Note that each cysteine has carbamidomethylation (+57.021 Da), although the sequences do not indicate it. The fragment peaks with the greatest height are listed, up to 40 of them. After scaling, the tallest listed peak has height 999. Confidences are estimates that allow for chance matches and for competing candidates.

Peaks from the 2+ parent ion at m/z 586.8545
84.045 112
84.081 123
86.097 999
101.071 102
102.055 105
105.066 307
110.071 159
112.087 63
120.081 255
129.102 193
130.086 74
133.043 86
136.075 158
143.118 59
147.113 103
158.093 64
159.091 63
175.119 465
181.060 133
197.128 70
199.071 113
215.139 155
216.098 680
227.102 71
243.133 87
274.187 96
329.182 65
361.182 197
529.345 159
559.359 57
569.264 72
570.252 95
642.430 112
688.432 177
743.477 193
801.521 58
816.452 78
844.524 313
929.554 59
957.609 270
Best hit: SQLTTIVLAAR 99%
PTMs: none; Formula: C51H93N15O16; Calculated mass: 1171.6925 Da; Precursor mass error: +1.7 ppm; From protein: Putative divalent cation/proton antiporter TMEM165 (TMEM165, Q9HC07); Neutral mass: 1171.694 Da
Identified fragments: 84.045 = immonium Q-17, 86.097 = immonium L/I, 101.071 = immonium Q, 112.087 = immonium R-17, 158.093 = y1-17, 175.119 = y1, 197.128 = int. LT-18, 199.071 = b2-17, 215.139 = int. LT, 216.098 = b2, 329.182 = b3, 529.345 = y5, 642.430 = y6, 743.477 = y7, 844.524 = y8, 957.609 = y9

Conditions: Taxon: Homo sapiens. Sample details: strain: VM-CUB-1; material: cultured cells; genotype: empty vector control; health: urothelial carcinoma; medium: DMEM GlutaMAX with 10% fetal calf serum. Protease for the digest: trypsin. Measured on Q Exactive (HCD).